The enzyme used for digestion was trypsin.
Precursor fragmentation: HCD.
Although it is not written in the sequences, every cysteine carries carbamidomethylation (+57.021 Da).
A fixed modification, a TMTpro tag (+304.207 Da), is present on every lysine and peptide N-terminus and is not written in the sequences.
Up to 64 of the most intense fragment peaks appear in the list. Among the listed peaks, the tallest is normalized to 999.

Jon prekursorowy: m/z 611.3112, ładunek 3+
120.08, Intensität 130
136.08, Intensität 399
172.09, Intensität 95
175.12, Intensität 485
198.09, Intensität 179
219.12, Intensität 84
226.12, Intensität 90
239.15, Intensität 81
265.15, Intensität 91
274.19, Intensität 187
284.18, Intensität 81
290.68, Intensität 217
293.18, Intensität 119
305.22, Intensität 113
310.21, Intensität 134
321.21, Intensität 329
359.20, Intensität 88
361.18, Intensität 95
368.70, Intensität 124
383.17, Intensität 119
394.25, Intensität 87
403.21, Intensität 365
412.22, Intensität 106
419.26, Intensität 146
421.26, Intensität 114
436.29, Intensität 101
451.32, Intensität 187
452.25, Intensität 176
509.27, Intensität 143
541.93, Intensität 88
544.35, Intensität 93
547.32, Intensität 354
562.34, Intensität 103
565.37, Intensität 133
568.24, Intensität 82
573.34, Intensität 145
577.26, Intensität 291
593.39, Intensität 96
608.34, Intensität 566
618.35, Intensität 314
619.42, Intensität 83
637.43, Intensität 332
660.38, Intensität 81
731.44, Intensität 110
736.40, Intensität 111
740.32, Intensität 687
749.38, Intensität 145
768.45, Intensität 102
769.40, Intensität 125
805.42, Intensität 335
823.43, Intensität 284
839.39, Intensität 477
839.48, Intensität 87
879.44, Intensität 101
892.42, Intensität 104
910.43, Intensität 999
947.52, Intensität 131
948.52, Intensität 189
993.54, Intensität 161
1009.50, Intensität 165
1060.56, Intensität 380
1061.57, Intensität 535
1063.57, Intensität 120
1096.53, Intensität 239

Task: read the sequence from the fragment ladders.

The precursor ion at m/z 611.3112 carries charge 3+, so its neutral mass is 1830.912 Da.

y ladder, starting at 19.018 for water plus a proton, read from the C-terminus:
y1 175.12: +156.10 = R
y 361.18: +186.06 = possibly W, or A + D, or E + G
y 577.26: +216.08 = possibly D + T, or E + S
y 740.32: +163.06 = Y
y 839.39: +99.07 = V
y 910.43: +71.04 = A
y 1009.50: +99.07 = V
y 1096.53: +87.03 = S
Difference between MH+ and the last y ion: 735.39 = residues left unassigned

b ions: N-terminus first, starting mass one proton (1.007):
b1 452.25: +451.24 = M(+15.99) with the terminal +304.21
b2 509.27: +57.02 = G
b3 608.34: +99.07 = V
b4 736.40: +128.06 = Q
b5 823.43: +87.03 = S
b7 993.54: +170.11 = possibly A + V, or G + L/I

What the steps support is M[Oxidation]GVQSVAVY(216.08 Da)(186.06 Da)R; they leave the rest open.

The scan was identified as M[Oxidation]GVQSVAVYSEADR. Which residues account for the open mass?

SE weighs 216.075, for the gap of 216.08.
AD weighs 186.064, for the gap of 186.06.
Whole peptide: calculated 1830.911 Da, measured 1830.912.

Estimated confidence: 99%
Explained peaks: 136.08 (Y immonium), 172.09 (y(3)-H2O 2+), 175.12 (y(1)), 305.22 (intact tag), 361.18 (y(3)), 452.25 (b(1)), 509.27 (b(2)), 544.35 (b(3)-CH4SO), 577.26 (y(5)), 608.34 (b(3)), 736.40 (b(4)), 740.32 (y(6)), 805.42 (b(5)-H2O), 823.43 (b(5)), 839.39 (y(7)), 892.42 (y(8)-H2O), 910.43 (y(8)), 993.54 (b(7)), 1009.50 (y(9)), 1096.53 (y(10))